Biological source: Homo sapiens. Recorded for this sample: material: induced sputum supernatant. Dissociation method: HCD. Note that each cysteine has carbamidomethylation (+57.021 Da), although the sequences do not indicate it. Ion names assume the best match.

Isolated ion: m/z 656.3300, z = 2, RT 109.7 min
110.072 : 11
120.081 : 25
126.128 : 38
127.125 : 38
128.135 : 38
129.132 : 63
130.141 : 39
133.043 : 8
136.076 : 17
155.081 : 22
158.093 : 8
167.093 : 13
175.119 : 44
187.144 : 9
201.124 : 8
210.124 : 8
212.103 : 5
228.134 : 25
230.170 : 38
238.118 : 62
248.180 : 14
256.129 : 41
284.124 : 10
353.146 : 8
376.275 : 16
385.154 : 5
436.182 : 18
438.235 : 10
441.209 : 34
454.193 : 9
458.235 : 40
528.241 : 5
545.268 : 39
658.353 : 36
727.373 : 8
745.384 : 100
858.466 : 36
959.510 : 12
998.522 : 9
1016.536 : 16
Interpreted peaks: y1+ (175.119), y4+ (458.235), y5+ (545.268), y6+ (658.353), y7+ (745.384), y8+ (858.466), y9+ (959.510), y10+ (1016.536), b4+ (353.146), b5+ (454.193), y1-NH3+ (158.093), y4-NH3+ (441.209), y5-NH3+ (528.241), y7-H2O+ (727.373), y10-H2O+ (998.522), b5-H2O+ (436.182), int PG (155.081), int LS (201.124), int PGT-H2O (238.118), int PGT (256.129), int PGE (284.124)
Best candidate: [Gln->pyro-Glu]-QSPGTLSLSPGER
Estimated confidence: firm
Could also be: n/a
Molecular formula: C55H90N16O21; Theoretical neutral mass: 1310.6466 Da; Error: -0.9 ppm; Matched intensity: 57%; Bonds covered: 8 of 12; Protein match: Immunoglobulin kappa variable 3-20 (IGKV3-20, P01619); Protein's organism: Homo sapiens; Order not shown by the fragments: Q1-P3, P10-E12